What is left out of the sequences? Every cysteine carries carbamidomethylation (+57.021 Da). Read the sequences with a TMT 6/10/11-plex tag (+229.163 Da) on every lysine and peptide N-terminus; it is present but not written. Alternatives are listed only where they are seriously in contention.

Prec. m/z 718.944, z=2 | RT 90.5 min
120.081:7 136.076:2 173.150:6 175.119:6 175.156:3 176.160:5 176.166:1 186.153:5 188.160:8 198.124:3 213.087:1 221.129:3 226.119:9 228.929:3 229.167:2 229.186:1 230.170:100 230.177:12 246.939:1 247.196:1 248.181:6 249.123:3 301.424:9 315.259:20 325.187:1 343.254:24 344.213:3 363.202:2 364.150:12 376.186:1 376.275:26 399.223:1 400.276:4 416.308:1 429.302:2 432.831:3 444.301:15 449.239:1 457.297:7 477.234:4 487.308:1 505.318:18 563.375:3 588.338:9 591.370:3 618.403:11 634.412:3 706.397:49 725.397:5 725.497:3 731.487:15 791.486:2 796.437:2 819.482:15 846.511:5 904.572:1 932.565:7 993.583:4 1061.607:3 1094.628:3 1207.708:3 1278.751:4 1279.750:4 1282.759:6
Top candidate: LTFDLIEK (confident, 99%)
Calculated mass: 1435.8692 Da
Source protein: Protein TANC2 (Tanc2, A2A690)
Residues: 659-666
Organism: Mus musculus
Peak annotations: 120.081 [immonium F], 221.129 [TF-CO internal], 230.170 [whole tag], 249.123 [TF internal], 315.259 [a1+], 343.254 [b1+], 364.150 [TFD internal], 376.186 [FDL internal], 376.275 [y1+], 416.308 [a2+], 444.301 [b2+], 477.234 [TFDL internal], 487.308 [y2-H2O+], 505.318 [y2+], 563.375 [a3+], 591.370 [b3+], 618.403 [y3+], 706.397 [b4+], 731.487 [y4+], 791.486 [a5+], 819.482 [b5+], 846.511 [y5+], 904.572 [a6+], 932.565 [b6+], 993.583 [y6+], 1061.607 [b7+], 1094.628 [y7+]

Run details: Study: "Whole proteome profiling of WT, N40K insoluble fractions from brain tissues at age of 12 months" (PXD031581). Sampled organism(s): Mus musculus. Digestion protease: trypsin. Fragmentation by HCD; spectra measured on Q Exactive HF.